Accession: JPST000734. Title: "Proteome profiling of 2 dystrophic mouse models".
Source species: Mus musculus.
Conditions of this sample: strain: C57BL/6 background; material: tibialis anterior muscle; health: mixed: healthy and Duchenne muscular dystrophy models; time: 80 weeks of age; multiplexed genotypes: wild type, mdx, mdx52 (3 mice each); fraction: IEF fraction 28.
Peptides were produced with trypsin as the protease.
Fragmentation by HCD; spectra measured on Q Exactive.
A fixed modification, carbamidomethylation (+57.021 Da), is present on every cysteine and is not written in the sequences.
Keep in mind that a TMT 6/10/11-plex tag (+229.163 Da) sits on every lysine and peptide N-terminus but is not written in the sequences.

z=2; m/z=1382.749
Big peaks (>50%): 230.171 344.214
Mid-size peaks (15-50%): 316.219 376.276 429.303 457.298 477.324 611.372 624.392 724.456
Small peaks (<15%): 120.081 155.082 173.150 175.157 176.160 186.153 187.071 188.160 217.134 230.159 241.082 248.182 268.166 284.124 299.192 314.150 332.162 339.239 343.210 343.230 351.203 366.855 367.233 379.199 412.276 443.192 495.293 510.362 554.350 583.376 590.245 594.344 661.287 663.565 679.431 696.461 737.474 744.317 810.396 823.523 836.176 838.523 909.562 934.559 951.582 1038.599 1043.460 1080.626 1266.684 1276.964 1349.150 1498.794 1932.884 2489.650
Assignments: 376.276 -> y1 +K, 477.324 -> y2 +T, 624.392 -> y3 +F, 737.474 -> y4 +L, 838.523 -> y5 +T, 909.562 -> y6 +A, 1038.599 -> y7 +E, 1498.794 -> y11, 344.214 -> b1 +N, 457.298 -> b2 +L, 554.350 -> b3 +P, 611.372 -> b4 +G, 724.456 -> b5 +L, 823.523 -> b6 +V, 951.582 -> b7 +Q, 1080.626 -> b8 +E, 1266.684 -> b10 +GE, 594.344 -> b4-NH3, 934.559 -> b7-NH3, 316.219 -> a1, 429.303 -> a2, 583.376 -> a4, 696.461 -> a5, 155.082 -> internal-PG, 187.071 -> internal-EG, 268.166 -> internal-LPG, 284.124 -> internal-GEP, 314.150 -> internal-PFS-H2O, 332.162 -> internal-PFS, 367.233 -> internal-PGLV, 495.293 -> internal-PGLVQ, 590.245 -> internal-PFSEE, 661.287 -> internal-PFSEEA, 120.081 -> immonium F, 230.171 -> whole tag
Candidates, best first:
* NLPGLVQEGEPFSEEATLFTK [0.99]
Theoretical neutral mass: 2763.4737 Da | Matched intensity: 87% | Bond coverage: 16 of 20 | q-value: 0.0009 | Protein: Staphylococcal nuclease domain-containing protein 1 (Snd1, Q78PY7) | Position in protein: 566-586 | Organism: Mus musculus